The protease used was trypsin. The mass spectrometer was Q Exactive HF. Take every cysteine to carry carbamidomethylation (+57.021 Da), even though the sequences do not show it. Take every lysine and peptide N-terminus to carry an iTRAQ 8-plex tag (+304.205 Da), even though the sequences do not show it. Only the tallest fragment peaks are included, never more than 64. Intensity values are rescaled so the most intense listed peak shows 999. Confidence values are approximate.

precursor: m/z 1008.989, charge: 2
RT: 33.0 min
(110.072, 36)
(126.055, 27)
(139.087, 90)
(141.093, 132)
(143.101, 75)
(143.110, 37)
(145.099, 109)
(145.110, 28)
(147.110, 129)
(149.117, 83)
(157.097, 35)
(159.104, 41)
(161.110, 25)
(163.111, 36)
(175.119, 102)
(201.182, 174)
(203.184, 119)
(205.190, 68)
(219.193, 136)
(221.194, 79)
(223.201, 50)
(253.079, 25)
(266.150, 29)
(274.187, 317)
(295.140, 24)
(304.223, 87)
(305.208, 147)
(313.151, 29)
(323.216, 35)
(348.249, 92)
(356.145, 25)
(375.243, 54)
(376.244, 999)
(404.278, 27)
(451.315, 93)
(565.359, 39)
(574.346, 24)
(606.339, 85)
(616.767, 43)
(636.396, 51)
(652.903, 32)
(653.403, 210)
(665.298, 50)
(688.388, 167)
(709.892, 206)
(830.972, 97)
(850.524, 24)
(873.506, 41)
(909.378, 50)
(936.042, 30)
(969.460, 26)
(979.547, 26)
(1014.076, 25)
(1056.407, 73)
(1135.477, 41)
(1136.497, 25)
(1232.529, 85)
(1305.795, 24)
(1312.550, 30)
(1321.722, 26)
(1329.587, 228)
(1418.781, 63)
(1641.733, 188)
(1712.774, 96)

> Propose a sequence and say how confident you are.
{"APTNPPPESWCSDVR": "secure, 99%"}

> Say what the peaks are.
y1: 175.119
y2: 274.187
y7: 909.378
y9: 1135.477
y10: 1232.529
y10++: 616.767
y11: 1329.587
y11++: 665.298
y14: 1641.733
b1: 376.244
b3: 574.346
b4: 688.388
b7: 979.547
y11-NH3: 1312.550
a1: 348.249
internal PTN-H2O: 295.140
internal PTN: 313.151

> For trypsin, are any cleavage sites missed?
No missed sites.

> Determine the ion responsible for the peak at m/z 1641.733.
m/z 1641.733 is identified as y14, representing the last 14 residues (PTNPPPESWCSDVR), charge 1+.

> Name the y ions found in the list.
y1, y2, y7, y9, y10, y11 and y14.

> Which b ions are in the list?
b1, b3, b4 and b7.